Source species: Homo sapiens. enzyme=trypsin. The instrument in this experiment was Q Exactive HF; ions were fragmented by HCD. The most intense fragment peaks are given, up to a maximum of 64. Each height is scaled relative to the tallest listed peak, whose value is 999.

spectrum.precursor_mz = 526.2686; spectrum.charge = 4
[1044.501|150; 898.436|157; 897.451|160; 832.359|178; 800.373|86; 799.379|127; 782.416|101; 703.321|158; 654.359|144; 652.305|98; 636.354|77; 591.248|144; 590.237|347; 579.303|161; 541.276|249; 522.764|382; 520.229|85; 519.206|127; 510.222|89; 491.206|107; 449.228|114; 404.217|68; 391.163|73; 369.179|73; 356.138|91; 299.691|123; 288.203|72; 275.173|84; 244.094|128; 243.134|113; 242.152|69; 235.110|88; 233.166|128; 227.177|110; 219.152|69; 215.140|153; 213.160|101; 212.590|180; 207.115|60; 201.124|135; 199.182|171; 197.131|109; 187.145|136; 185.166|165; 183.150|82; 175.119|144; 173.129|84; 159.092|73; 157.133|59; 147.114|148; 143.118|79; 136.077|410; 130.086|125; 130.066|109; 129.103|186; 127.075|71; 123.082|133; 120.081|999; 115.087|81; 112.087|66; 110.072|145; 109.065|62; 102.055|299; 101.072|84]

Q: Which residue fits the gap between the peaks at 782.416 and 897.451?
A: Observed difference: 115.035. Matching residue: aspartate (D). Residue mass: 115.027.

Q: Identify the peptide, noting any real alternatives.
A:
- M[Oxidation]HAYALELLFDQLHEGAK - 98%

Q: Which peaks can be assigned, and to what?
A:
147.114	y1
275.173	y3
404.217	y4
541.276	y5
654.359	y6
782.416	y7
897.451	y8
449.228	y8²⁺
1044.501	y9
522.764	y9²⁺
579.303	y10²⁺
356.138	b3
519.206	b4
590.237	b5
703.321	b6
832.359	b7
129.103	y1-H2O
130.086	y1-NH3
201.124	y2-NH3
636.354	y6-H2O
491.206	a4
199.182	internal LL-CO
207.115	internal AY-CO
215.140	internal LE-CO
227.177	internal LL
235.110	internal AY
242.152	internal QL
243.134	internal LE
244.094	internal DQ
391.163	internal FDQ
101.072	immonium Q
102.055	immonium E
110.072	immonium H
120.081	immonium F
136.077	immonium Y

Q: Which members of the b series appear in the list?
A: b3, b4, b5, b6 and b7.

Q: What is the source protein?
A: Protein-L-isoaspartate(D-aspartate) O-methyltransferase (PCMT1, P22061), residues 64 to 81.